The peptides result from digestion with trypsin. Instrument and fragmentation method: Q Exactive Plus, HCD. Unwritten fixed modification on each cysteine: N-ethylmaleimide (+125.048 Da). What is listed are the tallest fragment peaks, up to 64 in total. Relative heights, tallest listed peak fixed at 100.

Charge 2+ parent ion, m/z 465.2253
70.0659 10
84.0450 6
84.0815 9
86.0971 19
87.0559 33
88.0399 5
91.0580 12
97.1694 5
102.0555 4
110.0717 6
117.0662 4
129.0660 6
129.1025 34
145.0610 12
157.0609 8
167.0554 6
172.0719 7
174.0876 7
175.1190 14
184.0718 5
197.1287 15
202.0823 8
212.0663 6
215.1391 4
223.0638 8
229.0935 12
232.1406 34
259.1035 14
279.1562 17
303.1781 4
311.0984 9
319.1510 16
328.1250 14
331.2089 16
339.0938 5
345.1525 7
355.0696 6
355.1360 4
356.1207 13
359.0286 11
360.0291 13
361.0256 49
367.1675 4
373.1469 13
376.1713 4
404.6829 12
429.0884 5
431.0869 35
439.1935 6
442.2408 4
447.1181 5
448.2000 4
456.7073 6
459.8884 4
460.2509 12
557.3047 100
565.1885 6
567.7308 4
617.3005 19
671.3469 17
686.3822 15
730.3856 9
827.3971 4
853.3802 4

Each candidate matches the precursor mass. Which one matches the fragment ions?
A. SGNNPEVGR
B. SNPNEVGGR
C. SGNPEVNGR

A, peptide SGNNPEVGR. Series b and y, matched ions: 10 for A, 3 for B and 5 for C.

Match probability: 0.99
Peak labels:
m/z 70.0659: immonium P
m/z 84.0450: immonium E-H2O
m/z 87.0559: immonium N
m/z 102.0555: immonium E
m/z 117.0662: a2
m/z 145.0610: b2
m/z 175.1190: y1
m/z 232.1406: y2
m/z 259.1035: b3
m/z 279.1562: y5++
m/z 331.2089: y3
m/z 345.1525: a4
m/z 355.1360: b4-H2O
m/z 356.1207: b4-NH3
m/z 373.1469: b4
m/z 442.2408: y4-H2O
m/z 456.7073: precursor-NH3++
m/z 460.2509: y4
m/z 557.3047: y5
m/z 671.3469: y6